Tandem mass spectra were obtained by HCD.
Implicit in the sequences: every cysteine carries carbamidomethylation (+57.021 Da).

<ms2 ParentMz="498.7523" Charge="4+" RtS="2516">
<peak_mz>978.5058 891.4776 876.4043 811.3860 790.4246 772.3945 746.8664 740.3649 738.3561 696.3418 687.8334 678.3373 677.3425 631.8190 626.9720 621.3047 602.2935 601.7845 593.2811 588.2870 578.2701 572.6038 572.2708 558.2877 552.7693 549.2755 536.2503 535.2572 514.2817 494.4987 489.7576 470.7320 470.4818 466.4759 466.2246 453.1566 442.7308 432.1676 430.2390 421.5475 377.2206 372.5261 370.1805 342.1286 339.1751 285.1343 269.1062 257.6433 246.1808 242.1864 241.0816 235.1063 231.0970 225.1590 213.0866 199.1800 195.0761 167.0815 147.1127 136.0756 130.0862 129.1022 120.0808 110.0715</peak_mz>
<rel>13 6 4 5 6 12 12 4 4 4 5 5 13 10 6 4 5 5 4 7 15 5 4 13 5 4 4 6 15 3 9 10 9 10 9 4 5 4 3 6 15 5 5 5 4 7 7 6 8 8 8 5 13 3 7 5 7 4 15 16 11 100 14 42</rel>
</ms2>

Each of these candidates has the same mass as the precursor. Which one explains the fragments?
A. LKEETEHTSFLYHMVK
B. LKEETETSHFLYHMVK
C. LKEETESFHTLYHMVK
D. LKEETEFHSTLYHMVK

Option D: LKEETEFHSTLYHMVK. Match counts for b and y ions: 16 for A, 16 for B, 17 for C and 21 for D.

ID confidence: very high, 99%
Matched peaks: 147.1127 [y1+] | 246.1808 [y2+] | 377.2206 [y3+] | 514.2817 [y4+] | 257.6433 [y4++] | 677.3425 [y5+] | 339.1751 [y5++] | 790.4246 [y6+] | 891.4776 [y7+] | 978.5058 [y8+] | 489.7576 [y8++] | 558.2877 [y9++] | 372.5261 [y9+++] | 631.8190 [y10++] | 421.5475 [y10+++] | 696.3418 [y11++] | 746.8664 [y12++] | 811.3860 [y13++] | 626.9720 [y15+++] | 470.4818 [y15++++] | 242.1864 [b2+] | 601.7845 [b10++] | 129.1022 [y1-H2O+] | 130.0862 [y1-NH3+] | 549.2755 [y9-H2O++] | 687.8334 [y11-NH3++] | 738.3561 [y12-NH3++] | 225.1590 [b2-NH3+] | 494.4987 [p-NH3++++] | 213.0866 [internal-ET-H2O] | 231.0970 [internal-ET] | 269.1062 [internal-HM] | 285.1343 [internal-FH] | 432.1676 [internal-YHM] | 110.0715 [imm. H] | 120.0808 [imm. F] | 136.0756 [imm. Y] | 470.7320 [y15++++ iso1]